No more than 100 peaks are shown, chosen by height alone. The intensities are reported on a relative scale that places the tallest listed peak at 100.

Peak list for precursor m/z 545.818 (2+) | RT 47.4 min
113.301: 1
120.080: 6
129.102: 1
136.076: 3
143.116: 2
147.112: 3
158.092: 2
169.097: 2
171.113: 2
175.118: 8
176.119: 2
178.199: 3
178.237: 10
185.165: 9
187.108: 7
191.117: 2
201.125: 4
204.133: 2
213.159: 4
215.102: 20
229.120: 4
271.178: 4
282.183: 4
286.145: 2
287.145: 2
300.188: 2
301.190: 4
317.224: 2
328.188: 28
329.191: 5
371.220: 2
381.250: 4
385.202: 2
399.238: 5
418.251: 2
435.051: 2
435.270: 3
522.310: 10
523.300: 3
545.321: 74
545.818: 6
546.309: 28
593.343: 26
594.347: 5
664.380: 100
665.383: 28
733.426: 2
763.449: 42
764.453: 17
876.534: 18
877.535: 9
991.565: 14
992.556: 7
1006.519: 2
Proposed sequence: VDLVAASFIR
Assignment confidence: 99%
Lower-ranked matches: none
PTMs: none
Elemental formula: C50H83N13O14
Matched intensity: 69%
Protein: Uncharacterized protein (I4F81_012097, A0ACC3CHH7)
Position in protein: 209-218
Assigned peaks:
175.12	y1
435.27	y3
522.31	y4
593.34	y5
664.38	y6
763.45	y7
876.53	y8
991.57	y9
215.10	b2
328.19	b3
158.09	y1-NH3
271.18	y2-NH3
418.25	y3-NH3
187.11	a2
300.19	a3
545.82	prec 2+
171.11	VA internal
185.17	LV-CO internal
201.13	DL-CO internal
213.16	LV internal
229.12	DL internal
120.08	imm(F)
176.12	y1 13C
329.19	b3 13C
594.35	y5 13C
665.38	y6 13C
764.45	y7 13C
877.54	y8 13C

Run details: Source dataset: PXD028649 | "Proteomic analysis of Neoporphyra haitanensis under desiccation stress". The sample analysed here came from Pyropia haitanensis. The study asks how the intertidal red alga Neoporphyra haitanensis responds at the protein level to desiccation and rehydration cycling. Thalli were air-dried to set relative water contents and then rehydrated. These runs compare fully hydrated thalli with thalli dried to 5% relative water content, using label-free proteomics. Recorded for this sample: material: thalli; treatment: desiccation to 5% relative water content. Proteins were cut into peptides with trypsin. Tandem mass spectra were obtained on Orbitrap Fusion Lumos by means of HCD fragmentation.